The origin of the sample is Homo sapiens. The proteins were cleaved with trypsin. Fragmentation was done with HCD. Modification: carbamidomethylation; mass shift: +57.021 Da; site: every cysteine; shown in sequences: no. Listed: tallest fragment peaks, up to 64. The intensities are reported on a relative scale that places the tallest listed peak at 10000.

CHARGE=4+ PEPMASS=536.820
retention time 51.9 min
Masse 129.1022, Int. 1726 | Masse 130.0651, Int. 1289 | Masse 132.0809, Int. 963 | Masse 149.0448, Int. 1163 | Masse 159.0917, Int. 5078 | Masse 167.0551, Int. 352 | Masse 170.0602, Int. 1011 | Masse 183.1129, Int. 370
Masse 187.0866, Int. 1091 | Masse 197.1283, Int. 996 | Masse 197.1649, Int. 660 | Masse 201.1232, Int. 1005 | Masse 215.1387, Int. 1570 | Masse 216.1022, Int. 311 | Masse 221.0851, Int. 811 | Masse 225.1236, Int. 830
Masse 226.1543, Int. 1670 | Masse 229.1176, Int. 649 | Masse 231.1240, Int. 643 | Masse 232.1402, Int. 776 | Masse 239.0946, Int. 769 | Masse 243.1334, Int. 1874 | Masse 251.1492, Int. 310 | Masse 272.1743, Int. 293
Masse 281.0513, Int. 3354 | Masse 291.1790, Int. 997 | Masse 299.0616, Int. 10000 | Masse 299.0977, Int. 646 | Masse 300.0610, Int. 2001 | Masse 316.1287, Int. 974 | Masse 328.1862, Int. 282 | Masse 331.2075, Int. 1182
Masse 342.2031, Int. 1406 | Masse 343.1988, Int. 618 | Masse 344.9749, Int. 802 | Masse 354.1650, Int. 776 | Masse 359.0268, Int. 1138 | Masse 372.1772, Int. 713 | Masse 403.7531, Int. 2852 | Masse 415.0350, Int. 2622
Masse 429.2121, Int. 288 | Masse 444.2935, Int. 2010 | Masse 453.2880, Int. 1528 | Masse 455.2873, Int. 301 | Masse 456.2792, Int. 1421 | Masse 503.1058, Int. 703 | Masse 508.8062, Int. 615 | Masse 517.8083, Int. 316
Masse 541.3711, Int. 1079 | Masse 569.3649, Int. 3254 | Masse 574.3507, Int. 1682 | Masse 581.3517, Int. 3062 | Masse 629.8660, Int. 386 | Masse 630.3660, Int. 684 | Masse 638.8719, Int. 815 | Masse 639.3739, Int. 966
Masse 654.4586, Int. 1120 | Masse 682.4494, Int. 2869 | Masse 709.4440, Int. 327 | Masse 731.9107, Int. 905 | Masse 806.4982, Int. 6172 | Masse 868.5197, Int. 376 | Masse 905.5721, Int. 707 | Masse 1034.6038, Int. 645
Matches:
* KVDLIIWEIEVPKHLVGR - 99%
Formula: C101H166N26O25; Theoretical neutral mass: 2143.2517 Da; Share of listed intensity explained: 62%; Bonds covered: 14 of 17; Protein match: A-kinase anchor protein 1, mitochondrial (AKAP1, Q92667); Position in protein: 604-621; Observed mass: 2143.251 Da; Order not fixed by the main ion series: K1-D3, G17-R18
Annotated peaks:
159.0917: immonium W
197.1283: internal VP
201.1232: internal DL-CO
215.1387: internal EI-CO
225.1236: internal EI-H2O
226.1543: internal PK
229.1176: internal DL
232.1402: y2
243.1334: internal EI
251.1492: internal HL
291.1790: y5^2
316.1287: internal WE
328.1862: internal VDL
331.2075: y3
342.2031: internal DLI
343.1988: b3
354.1650: internal EIE-H2O
372.1772: internal EIE
403.7531: y7^2
429.2121: internal IWE
444.2935: y4
453.2880: y8^2
455.2873: internal DLII
456.2792: b4
508.8062: y9-H2O^2
517.8083: y9^2
541.3711: a5
569.3649: b5
574.3507: y10^2
581.3517: y5
629.8660: y11-H2O^2
638.8719: y11^2
639.3739: y11^2 isotope
654.4586: a6
682.4494: b6
709.4440: y6
731.9107: y12^2
806.4982: y7
905.5721: y8
1034.6038: y9